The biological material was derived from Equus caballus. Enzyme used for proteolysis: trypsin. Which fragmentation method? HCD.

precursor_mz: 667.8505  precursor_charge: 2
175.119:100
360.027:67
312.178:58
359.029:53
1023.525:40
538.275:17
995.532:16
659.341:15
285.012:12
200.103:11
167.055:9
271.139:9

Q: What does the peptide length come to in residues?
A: Length: 11 residues.

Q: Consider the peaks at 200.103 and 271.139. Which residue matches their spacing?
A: Measured gap 71.036 versus residue mass 71.037: a match to alanine (A).

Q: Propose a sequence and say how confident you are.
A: AQAELRQPEHR (0.99)

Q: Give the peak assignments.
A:
- 175.119: y1
- 200.103: b2
- 271.139: b3
- 312.178: y2
- 538.275: y4
- 659.341: p-NH3++
- 995.532: a9
- 1023.525: b9

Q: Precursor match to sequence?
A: Expected m/z 667.8498; deviation +1.0 ppm.

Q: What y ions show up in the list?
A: y1, y2 and y4.